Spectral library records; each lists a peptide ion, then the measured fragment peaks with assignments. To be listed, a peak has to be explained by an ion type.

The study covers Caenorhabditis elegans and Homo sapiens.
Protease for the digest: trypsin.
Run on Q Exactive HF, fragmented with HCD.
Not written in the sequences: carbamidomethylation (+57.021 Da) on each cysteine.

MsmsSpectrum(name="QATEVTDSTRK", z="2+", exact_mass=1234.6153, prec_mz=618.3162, peak_list=[(88.040, 1663, "D immonium"), (101.071, 3010, "a1"), (102.055, 3561, "E immonium"), (129.102, 7759, "y1-18"), (130.087, 2821, "y1-17"), (147.113, 9238, "y1"), (172.108, 4899, "a2"), (182.093, 3561, "b2-18"), (183.076, 2036, "b2-17"), (200.104, 4522, "b2"), (283.139, 1668, "b3-18"), (284.123, 4263, "b3-17"), (302.135, 1628, "internal ATE"), (412.182, 2081, "b4-18"), (413.167, 2417, "b4-17"), (491.294, 4663, "y4"), (545.265, 3173, "b10^2"), (606.323, 2649, "y5"), (609.309, 10000, "parent-18^2"), (707.369, 9715, "y6"), (806.438, 5473, "y7"), (935.487, 3065, "y8"), (1036.530, 5331, "y9")])
How sure: 0.99

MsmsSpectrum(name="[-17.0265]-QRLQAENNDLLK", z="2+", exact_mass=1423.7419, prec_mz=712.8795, peak_list=[(101.072, 1047, "Q immonium"), (102.056, 1041, "E immonium"), (129.103, 5148, "y1-18"), (130.087, 4592, "y1-17"), (147.113, 8081, "y1"), (173.093, 824, "internal AE-28"), (201.087, 1141, "internal AE"), (242.151, 803, "internal LQ"), (244.093, 641, "internal EN"), (260.197, 3824, "y2"), (268.140, 863, "b2"), (344.121, 576, "internal NND"), (373.280, 1208, "y3"), (469.228, 699, "b8^2"), (509.287, 1258, "b4"), (518.231, 827, "b9-17^2"), (526.742, 1522, "b9^2"), (563.290, 715, "b5-17"), (580.324, 945, "b5"), (704.368, 714, "parent-17^2"), (709.364, 1588, "b6"), (823.412, 951, "b7"), (1052.478, 10000, "b9"), (1165.559, 3425, "b10"), (1250.655, 1324, "a11"), (1278.638, 1822, "b11")])
How sure: 0.99